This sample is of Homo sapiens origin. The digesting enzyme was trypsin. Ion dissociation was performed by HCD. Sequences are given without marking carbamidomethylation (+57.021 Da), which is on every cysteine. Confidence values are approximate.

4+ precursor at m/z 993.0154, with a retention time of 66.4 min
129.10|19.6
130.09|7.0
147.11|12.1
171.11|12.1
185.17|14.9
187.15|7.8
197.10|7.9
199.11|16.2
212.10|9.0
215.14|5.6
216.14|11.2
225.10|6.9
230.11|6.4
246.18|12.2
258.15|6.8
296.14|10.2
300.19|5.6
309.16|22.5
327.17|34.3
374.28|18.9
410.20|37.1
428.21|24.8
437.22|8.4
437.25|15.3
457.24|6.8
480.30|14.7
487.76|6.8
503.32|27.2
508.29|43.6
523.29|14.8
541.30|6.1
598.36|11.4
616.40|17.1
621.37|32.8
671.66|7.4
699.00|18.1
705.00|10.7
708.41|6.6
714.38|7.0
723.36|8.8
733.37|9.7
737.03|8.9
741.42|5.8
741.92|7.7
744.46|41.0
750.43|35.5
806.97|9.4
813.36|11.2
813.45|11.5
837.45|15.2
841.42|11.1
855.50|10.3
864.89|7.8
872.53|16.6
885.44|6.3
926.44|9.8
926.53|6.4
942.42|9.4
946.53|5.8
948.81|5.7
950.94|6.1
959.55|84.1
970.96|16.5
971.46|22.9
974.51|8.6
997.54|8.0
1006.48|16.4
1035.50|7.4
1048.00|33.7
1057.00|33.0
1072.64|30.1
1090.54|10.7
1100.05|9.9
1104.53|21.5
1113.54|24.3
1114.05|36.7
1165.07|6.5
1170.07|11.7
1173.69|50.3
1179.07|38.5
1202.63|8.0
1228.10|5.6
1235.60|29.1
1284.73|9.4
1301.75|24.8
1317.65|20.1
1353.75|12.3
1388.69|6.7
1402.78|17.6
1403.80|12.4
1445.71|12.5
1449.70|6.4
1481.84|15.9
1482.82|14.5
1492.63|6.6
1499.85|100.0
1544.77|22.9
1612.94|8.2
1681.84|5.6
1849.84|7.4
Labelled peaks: y1-H2O 129.10, y1-NH3 130.09, y1 147.11, int. PT-CO 171.11, a2 185.17, int. TL-CO 187.15, int. SH-CO 197.10, int. PT 199.11, int. TQ-H2O 212.10, int. TL 215.14, int. SH 225.10, int. TQ 230.11, y2 246.18, int. EK 258.15, int. SHA 296.14, b3 300.19, int. PTQ-H2O 309.16, int. PTQ 327.17, y3 374.28, int. PTQT 428.21, b4 437.25, a5 480.30, b9++ 487.76, y4 503.32, b5 508.29, int. PTQTI 541.30, y5 616.40, b6 621.37, b21+++ 705.00, b7 708.41, b14++ 723.36, y14-H2O++ 741.42, y14-NH3++ 741.92, y7 744.46, y14++ 750.43, y15++ 806.97, b8 837.45, b16++ 841.42, y8-NH3 855.50, y8 872.53, y9 959.55, b19++ 970.96, b19++ isotope 971.46, b9 974.51, b20++ 1006.48, b21-H2O++ 1048.00, b21++ 1057.00, y10 1072.64, b22-H2O++ 1104.53, b22++ 1113.54, b22++ isotope 1114.05, b23-H2O++ 1170.07, y11 1173.69, b23++ 1179.07, b11 1202.63, b24++ 1235.60, y12-NH3 1284.73, y12 1301.75, b12 1317.65, b13 1388.69, y13 1402.78, b14 1445.71, y14-H2O 1481.84, y14-NH3 1482.82, y14 1499.85, b15 1544.77, y15 1612.94, b16 1681.84
Possible sequences:
- VISHAISEHVEDAGVHSGDATLMLPTQTISQGAIEKVK 99%
PTMs: none | Precursor error: +0.3 ppm | Share of listed intensity explained: 81% | Protein: Carbamoyl-phosphate synthase [ammonia], mitochondrial (CPS1, P31327) | Protein's organism: Homo sapiens